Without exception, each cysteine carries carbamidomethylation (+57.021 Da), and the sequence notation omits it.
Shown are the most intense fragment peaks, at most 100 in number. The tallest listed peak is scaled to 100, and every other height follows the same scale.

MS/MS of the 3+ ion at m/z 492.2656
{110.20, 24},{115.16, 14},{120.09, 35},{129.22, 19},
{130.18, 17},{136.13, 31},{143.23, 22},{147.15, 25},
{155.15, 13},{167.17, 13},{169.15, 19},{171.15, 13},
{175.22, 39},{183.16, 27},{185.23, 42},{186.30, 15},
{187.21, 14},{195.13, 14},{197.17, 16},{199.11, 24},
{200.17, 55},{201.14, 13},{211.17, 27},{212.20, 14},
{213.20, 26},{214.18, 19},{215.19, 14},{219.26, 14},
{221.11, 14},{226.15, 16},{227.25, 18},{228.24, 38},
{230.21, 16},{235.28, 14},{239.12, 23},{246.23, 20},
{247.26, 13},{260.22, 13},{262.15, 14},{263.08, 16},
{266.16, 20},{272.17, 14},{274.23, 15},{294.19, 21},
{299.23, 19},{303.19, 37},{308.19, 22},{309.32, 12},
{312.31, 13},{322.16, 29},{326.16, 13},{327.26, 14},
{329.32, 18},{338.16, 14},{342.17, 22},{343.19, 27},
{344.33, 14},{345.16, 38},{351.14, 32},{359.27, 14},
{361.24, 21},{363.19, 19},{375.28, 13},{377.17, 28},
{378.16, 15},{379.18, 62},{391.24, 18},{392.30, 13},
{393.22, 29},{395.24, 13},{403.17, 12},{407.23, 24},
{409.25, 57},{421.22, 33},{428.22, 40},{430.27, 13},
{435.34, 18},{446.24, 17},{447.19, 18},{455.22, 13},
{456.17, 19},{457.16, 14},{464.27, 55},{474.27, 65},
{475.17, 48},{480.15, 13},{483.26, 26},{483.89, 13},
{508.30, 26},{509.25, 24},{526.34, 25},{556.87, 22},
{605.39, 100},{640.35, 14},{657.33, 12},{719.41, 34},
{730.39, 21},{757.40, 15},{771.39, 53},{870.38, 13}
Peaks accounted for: 605.39 = y5, 379.18 = b7²⁺, 409.25 = y3, 200.17 = a2, 175.22 = y1, 228.24 = b2, 303.19 = y5²⁺, 120.09 = F immonium, 719.41 = y6, 211.17 = b2-NH3, 508.30 = y4, 526.34 = b5, 342.17 = b3, 391.24 = y3-H2O, 329.32 = b6²⁺, 262.15 = y2, 455.22 = b4, 657.33 = b6
Ranking:
1. NLNLAMVNPVFSR | 99%
Error: -0.8 ppm; Bonds covered: 11 of 12; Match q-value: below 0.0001; Observed mass: 1473.775 Da; Order taken from the database: N1-L2

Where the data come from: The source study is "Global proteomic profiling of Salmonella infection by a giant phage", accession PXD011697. Sample details: organism: Salmonella enterica serovar Typhimurium; material: cells; medium: M9CA medium with glucose. The digest was prepared with trypsin. Analysis was carried out on Orbitrap Fusion Lumos. Expect fragment mass errors of up to 0.5 m/z.